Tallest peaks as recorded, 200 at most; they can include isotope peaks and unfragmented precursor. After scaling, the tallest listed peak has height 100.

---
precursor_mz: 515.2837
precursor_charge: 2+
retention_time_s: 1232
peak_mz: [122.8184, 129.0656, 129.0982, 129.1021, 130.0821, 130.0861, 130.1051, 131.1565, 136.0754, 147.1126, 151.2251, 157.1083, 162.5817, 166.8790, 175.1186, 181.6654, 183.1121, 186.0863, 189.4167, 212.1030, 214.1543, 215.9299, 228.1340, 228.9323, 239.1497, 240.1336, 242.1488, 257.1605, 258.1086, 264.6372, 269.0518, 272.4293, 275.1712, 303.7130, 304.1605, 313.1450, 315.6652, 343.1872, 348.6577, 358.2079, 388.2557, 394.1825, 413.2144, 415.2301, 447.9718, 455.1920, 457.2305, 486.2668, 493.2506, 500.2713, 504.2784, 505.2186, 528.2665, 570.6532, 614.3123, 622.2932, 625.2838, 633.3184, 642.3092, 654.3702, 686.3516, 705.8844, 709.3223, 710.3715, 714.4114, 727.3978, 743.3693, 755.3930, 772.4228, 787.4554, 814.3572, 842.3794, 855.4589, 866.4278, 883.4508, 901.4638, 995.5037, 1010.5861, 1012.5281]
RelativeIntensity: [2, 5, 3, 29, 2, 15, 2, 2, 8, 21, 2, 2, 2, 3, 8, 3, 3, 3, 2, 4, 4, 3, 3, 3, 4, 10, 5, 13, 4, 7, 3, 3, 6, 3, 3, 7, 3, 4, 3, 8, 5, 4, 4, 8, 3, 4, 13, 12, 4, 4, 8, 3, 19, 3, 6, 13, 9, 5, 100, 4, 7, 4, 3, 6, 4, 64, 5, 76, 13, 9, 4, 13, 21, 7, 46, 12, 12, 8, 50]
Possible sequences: {"RWNANLQK": "99%"}
Molecular formula: C45H72N16O12
Theoretical neutral mass: 1028.5516 Da
Precursor mass error: +1.2 ppm
Share of listed intensity explained: 61%
Cleavages seen: 6 of 7
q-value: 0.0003
Protein's organism: Staphylococcus aureus
Order not shown by the fragments: R1-W2
Fragment annotation: 129.1021 y1-H2O, 130.0861 y1-NH3, 130.1051 y1-H2O iso1, 147.1126 y1, 186.0863 int NA, 214.1543 int LQ-CO, 228.1340 int NL, 242.1488 int LQ, 257.1605 y2-H2O, 264.6372 b4²⁺, 275.1712 y2, 313.1450 b5-NH3²⁺, 343.1872 b2, 388.2557 y3, 413.2144 int NANL, 457.2305 b3, 500.2713 a4, 528.2665 b4, 614.3123 a5, 625.2838 b5-NH3, 642.3092 b5, 727.3978 a6, 755.3930 b6, 855.4589 a7, 866.4278 b7-NH3, 883.4508 b7

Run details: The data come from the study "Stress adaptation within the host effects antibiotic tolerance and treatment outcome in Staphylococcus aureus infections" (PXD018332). organism=Staphylococcus aureus. Sample details: extract: insoluble protein fraction, trypsin digest. Proteins were cut into peptides with trypsin. The instrument was Q Exactive.